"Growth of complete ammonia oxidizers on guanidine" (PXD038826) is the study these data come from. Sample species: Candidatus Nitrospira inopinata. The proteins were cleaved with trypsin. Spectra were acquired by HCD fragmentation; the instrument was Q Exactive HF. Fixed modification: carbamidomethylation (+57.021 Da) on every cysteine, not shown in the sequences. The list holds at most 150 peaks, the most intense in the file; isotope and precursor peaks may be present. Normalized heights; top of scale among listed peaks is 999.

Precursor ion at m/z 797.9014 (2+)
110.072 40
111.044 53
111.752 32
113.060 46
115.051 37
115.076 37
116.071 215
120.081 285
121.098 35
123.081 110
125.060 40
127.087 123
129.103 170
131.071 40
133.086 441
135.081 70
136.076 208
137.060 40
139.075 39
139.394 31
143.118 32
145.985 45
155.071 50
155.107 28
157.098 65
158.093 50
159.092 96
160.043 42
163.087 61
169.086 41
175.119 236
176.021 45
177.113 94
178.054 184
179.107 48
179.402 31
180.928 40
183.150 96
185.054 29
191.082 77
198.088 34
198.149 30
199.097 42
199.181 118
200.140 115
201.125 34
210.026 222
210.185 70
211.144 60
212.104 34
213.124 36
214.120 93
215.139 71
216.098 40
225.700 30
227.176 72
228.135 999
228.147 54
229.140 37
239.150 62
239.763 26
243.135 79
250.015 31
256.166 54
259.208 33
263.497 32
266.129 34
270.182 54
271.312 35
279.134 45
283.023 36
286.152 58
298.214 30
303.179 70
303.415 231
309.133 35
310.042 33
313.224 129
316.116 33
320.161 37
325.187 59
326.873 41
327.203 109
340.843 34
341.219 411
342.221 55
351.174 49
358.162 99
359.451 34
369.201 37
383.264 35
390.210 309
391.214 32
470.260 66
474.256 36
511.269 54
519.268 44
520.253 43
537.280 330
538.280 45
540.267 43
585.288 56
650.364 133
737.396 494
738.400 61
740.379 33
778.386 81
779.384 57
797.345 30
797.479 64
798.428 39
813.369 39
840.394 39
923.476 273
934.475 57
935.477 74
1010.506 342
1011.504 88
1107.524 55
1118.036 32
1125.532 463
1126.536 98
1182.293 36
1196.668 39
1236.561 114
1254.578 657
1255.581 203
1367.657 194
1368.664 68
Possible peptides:
1) [+43.0058]-ALIEDSWSIFSQR: 90%
Monoisotopic mass: 1593.7787 Da; Intensity explained: 58%; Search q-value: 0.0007; Taxon: Candidatus Nitrospira; Precursor neutral mass: 1593.788 Da; Residues whose order the peaks leave open: none
Peak labels: 115.051 b1; 120.081 imm(F); 158.093 y1-NH3; 159.092 imm(W); 175.119 y1; 198.088 int SQ-H2O; 199.181 int LI-CO; 200.140 a2; 201.125 int SI; 215.139 int IE-CO; 216.098 int SQ; 227.176 int LI; 228.135 b2; 229.140 b2 13C; 243.135 int IE; 286.152 y2-NH3; 303.179 y2; 313.224 a3; 341.219 b3; 342.221 b3 13C; 358.162 int IED; 369.201 y6++; 390.210 y3; 391.214 y3 13C; 470.260 b4; 519.268 y4-H2O; 520.253 y4-NH3; 537.280 y4; 538.280 y4 13C; 585.288 b5; 650.364 y5; 737.396 y6; 738.400 y6 13C; 840.394 b7-H2O; 923.476 y7; 1010.506 y8; 1011.504 y8 13C; 1107.524 y9-H2O; 1125.532 y9; 1126.536 y9 13C; 1236.561 y10-H2O; 1254.578 y10; 1255.581 y10 13C; 1367.657 y11; 1368.664 y11 13C